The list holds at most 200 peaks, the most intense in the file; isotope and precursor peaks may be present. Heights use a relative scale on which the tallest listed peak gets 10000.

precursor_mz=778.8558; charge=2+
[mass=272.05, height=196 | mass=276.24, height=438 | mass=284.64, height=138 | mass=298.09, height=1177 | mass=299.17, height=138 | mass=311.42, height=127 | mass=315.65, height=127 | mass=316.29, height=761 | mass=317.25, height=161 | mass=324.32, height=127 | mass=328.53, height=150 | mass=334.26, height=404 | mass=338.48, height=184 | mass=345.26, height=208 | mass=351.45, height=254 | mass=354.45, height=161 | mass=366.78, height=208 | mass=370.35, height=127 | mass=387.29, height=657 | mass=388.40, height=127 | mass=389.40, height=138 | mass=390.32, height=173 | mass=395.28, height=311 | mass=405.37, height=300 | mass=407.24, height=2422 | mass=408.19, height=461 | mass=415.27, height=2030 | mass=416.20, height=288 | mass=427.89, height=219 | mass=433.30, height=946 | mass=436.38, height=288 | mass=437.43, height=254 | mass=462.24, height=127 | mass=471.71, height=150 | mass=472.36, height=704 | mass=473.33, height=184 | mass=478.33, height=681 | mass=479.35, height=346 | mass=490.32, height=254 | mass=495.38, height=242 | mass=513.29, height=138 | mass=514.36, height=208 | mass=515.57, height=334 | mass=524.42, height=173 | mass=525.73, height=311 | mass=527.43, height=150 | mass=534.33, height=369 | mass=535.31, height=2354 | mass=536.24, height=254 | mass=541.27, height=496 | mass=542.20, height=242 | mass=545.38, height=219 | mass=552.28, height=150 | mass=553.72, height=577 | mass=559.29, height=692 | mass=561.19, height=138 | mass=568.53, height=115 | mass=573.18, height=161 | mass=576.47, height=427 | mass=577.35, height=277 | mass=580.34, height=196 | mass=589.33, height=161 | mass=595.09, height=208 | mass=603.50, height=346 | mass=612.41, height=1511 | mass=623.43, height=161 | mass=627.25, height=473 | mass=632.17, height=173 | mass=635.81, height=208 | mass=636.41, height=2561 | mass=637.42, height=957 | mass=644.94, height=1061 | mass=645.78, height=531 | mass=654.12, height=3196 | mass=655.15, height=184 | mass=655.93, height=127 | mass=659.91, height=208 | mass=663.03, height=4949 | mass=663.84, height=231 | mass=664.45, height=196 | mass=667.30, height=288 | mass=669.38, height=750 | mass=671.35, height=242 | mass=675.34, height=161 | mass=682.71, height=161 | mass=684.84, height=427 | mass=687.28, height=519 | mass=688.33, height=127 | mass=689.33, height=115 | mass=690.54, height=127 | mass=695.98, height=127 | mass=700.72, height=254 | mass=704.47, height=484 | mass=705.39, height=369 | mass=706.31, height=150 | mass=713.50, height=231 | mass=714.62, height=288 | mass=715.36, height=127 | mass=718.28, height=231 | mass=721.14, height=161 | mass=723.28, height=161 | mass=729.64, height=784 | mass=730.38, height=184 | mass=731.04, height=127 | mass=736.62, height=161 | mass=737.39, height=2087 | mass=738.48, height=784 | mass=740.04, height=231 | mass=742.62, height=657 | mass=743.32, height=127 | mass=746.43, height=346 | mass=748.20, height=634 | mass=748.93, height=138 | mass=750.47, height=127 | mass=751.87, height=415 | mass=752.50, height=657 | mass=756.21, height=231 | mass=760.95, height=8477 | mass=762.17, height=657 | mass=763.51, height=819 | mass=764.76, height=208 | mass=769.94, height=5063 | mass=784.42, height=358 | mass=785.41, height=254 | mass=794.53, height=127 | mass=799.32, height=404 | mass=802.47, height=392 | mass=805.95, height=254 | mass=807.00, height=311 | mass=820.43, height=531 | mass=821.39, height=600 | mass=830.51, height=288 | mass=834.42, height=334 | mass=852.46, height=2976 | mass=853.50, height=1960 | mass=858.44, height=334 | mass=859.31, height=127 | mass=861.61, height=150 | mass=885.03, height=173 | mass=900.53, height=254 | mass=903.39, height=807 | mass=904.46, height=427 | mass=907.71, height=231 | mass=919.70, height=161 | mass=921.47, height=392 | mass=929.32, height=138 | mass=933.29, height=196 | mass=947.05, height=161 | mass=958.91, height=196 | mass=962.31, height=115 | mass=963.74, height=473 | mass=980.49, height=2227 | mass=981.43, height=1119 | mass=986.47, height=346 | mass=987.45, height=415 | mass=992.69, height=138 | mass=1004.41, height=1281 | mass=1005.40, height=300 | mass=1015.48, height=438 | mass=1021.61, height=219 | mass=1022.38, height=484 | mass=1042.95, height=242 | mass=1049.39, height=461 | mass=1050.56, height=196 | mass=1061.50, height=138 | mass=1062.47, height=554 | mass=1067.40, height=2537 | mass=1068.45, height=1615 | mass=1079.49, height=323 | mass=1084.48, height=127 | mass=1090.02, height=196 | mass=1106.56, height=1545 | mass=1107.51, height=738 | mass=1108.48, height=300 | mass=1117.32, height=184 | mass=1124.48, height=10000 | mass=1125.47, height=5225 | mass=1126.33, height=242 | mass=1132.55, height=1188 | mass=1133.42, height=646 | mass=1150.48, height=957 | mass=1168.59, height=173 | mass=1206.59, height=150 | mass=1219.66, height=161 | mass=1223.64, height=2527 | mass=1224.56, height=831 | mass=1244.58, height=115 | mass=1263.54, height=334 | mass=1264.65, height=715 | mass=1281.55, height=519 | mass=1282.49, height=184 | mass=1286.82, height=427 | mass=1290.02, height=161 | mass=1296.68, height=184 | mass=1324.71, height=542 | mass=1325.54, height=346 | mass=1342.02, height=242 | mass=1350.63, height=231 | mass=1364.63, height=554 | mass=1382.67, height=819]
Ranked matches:
1. MTTVGSQDTTGAMTR (99%)
Calculated monoisotopic mass: 1555.6970 Da
Share of listed intensity explained: 60%
Bond coverage: 13 of 14
Precursor neutral mass: 1555.697 Da
Matched peaks:
m/z 276.24: y2
m/z 407.24: y3
m/z 478.33: y4
m/z 535.31: y5
m/z 636.41: y6
m/z 737.39: y7
m/z 852.46: y8
m/z 980.49: y9
m/z 1067.40: y10
m/z 1124.48: y11
m/z 1223.64: y12
m/z 612.41: y12^2
m/z 1324.71: y13
m/z 663.03: y13^2
m/z 334.26: b3
m/z 433.30: b4
m/z 490.32: b5
m/z 820.43: b8
m/z 921.47: b9
m/z 1079.49: b11
m/z 1150.48: b12
m/z 1281.55: b13
m/z 1382.67: b14
m/z 834.42: y8-H2O
m/z 1106.56: y11-H2O
m/z 654.12: y13-H2O^2
m/z 415.27: b4-H2O
m/z 559.29: b6-H2O
m/z 802.47: b8-H2O
m/z 903.39: b9-H2O
m/z 1004.41: b10-H2O
m/z 1062.47: b11-NH3
m/z 1132.55: b12-H2O
m/z 1263.54: b13-H2O
m/z 1264.65: b13-NH3
m/z 1364.63: b14-H2O
m/z 769.94: p-H2O^2
m/z 408.19: y3+i
m/z 416.20: b4-H2O+i
m/z 536.24: y5+i
m/z 637.42: y6+i
m/z 738.48: y7+i
m/z 853.50: y8+i
m/z 981.43: y9+i
m/z 1068.45: y10+i
m/z 1125.47: y11+i
m/z 1224.56: y12+i
m/z 1282.49: b13+i
m/z 1325.54: y13+i

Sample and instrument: Species listed for the study: Bathymodiolus thermophilus and Bathymodiolus azoricus. Sample details: material: gill tissue. The proteins were cleaved with trypsin. The fragment scans are low resolution (about ±0.5 m/z).